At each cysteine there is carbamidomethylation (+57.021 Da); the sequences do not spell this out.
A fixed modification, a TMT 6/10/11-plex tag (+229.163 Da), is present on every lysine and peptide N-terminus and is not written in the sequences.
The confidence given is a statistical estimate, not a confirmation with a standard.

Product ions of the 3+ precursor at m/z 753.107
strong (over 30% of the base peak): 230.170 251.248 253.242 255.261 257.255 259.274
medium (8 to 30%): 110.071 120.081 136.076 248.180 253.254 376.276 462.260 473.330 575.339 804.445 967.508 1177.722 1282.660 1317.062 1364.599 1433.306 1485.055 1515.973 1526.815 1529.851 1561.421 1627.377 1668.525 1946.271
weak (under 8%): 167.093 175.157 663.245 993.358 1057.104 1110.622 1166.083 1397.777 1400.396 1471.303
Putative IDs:
1) TMIQTYLSDEIKK (fairly confident)
Chemical formula: C93[13C]12H176N19[15N]3O29S; Calculated monoisotopic mass: 2256.3008 Da; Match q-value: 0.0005; From protein: Coiled-coil domain-containing protein 189 (MGAL_10B004396, A0A8B6HFV4); Taxon: Mytilus galloprovincialis; Neutral mass: 2256.299 Da
Fragment annotation:
136.08: imm. Y
230.17: cleaved tag
376.28: y1+
462.26: b2+
575.34: b3+
804.45: b5+
967.51: b6+
1177.72: y6+
1282.66: b9+

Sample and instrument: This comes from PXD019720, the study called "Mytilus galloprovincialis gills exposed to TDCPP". The material is from Mytilus galloprovincialis. Sample details: run type: fraction series; material: gills; mixed conditions: control, solvent control (acetone) and TDCPP 10 µg/L at 7 and 28 days; extract: high pH reversed-phase peptide fraction; fraction: fraction 6. Proteins were subjected to digestion with trypsin. The instrument used was LTQ Orbitrap Elite.